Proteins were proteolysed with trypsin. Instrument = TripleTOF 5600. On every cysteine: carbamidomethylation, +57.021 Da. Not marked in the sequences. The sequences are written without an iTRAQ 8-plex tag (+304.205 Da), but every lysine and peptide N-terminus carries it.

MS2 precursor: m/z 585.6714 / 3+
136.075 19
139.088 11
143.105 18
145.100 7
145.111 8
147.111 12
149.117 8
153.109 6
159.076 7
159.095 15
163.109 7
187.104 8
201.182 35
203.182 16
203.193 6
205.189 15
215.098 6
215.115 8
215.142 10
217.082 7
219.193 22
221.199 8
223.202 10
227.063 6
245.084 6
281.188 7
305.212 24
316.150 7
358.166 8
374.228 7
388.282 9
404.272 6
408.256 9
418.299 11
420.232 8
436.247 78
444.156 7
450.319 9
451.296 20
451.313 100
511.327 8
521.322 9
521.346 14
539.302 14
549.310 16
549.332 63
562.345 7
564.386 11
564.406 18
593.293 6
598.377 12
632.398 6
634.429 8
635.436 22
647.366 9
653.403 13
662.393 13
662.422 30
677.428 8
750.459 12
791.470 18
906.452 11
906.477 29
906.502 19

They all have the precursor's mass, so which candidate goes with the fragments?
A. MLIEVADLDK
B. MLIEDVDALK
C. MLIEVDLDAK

Answer: B (MLIEDVDALK). Ion matches (b and y): 5 for A, 9 for B and 6 for C.

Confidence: very strong, 99%
Fragment matches: 305.212: cleaved tag; 408.256: a1; 436.247: b1; 451.313: y1; 521.346: a2; 549.332: b2; 564.406: y2; 634.429: a3; 635.436: y3; 662.422: b3; 750.459: y4; 791.470: b4; 906.502: b5